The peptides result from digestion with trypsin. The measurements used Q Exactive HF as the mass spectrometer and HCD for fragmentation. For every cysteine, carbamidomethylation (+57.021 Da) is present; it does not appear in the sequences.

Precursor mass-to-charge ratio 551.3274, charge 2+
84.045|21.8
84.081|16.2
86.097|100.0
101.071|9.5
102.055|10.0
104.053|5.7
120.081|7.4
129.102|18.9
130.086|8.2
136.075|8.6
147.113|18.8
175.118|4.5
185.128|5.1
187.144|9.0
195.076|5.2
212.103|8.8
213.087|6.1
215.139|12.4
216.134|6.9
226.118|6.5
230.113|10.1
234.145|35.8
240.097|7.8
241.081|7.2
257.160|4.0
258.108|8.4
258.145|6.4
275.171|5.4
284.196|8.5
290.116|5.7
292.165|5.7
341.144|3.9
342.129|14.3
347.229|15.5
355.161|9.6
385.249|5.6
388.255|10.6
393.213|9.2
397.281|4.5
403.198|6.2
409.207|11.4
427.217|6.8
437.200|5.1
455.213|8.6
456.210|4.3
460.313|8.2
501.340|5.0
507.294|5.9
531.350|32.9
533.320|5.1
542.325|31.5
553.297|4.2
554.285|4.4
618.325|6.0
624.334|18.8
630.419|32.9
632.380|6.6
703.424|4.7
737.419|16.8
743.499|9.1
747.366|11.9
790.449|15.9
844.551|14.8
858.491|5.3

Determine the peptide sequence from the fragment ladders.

Taking the precursor at m/z 551.3274 with its charge of 2+, we get a neutral mass of 1100.640 Da.

y ions read from the C-terminal end; the starting point is water plus a proton (19.018):
y1 147.113: +128.095 = K
y2 234.145: +87.032 = S
y3 347.229: +113.084 = L/I
y4 460.313: +113.084 = L/I
y5 531.350: +71.037 = A
y6 630.419: +99.069 = V
y7 743.499: +113.080 = L/I
y8 844.551: +101.052 = T
Going from the last y ion to the whole peptide (MH+): 257.10 = a mass that would fit A + W, or C(+57.02) + P, or E + Q

Combined: [257.10 Da]TLVALLSK. These steps give only the mass of each gap. Mass does not tell L from I, so L stands for either.

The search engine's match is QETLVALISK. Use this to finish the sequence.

QE weighs 257.101, for the gap of 257.10.
Peptide mass: 1100.644 Da (calculated).

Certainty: 99%
Peaks accounted for: immonium E-H2O 84.05, immonium K-NH3 84.08, immonium L/I 86.10, a1 101.07, immonium E 102.06, y1-H2O 129.10, y1-NH3 130.09, y1 147.11, int AL 185.13, int TL-CO 187.14, int TL 215.14, y2-H2O 216.13, a2 230.11, y2 234.15, b2-H2O 240.10, b2-NH3 241.08, b2 258.11, int LVA 284.20, b3-H2O 341.14, b3-NH3 342.13, y3 347.23, int LVAL 397.28, b4-NH3 455.21, y4 460.31, y5 531.35, parent-H2O^2 542.33, b5-H2O 553.30, b5-NH3 554.29, b6-H2O 624.33, y6 630.42, b7-H2O 737.42, y7 743.50, y8 844.55